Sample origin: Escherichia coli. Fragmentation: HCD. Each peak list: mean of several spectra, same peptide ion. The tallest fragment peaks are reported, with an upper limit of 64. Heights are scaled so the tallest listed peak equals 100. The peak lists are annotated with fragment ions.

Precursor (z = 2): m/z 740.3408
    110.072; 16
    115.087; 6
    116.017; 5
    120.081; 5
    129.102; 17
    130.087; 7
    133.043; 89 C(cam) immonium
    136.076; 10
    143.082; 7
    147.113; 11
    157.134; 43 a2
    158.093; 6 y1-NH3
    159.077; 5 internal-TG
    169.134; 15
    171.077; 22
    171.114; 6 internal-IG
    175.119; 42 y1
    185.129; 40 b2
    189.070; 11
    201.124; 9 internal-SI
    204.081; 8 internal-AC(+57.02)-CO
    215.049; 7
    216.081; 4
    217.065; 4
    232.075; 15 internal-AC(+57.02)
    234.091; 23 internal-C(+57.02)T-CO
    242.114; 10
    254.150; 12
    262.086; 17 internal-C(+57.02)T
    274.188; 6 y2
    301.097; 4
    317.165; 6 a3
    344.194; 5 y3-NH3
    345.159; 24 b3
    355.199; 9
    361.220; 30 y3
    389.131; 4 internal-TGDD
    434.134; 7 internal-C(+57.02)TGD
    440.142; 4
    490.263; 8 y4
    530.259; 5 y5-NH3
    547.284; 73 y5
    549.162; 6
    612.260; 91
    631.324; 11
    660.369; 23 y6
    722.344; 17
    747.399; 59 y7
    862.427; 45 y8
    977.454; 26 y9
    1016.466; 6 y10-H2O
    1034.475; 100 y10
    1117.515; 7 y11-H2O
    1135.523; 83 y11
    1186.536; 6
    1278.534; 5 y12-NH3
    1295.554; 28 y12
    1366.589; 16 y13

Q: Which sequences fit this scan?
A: IAC(+57.02)TGDDSIGESVR, probability 0.99

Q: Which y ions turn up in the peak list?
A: y1, y2, y3, y4, y5, y6, y7, y8, y9, y10, y11, y12 and y13.

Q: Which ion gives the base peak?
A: Assignment for m/z 1034.475: y10, i.e. the last 10 residues (GDDSIGESVR), charge 1+.

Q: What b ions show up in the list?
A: b2 and b3.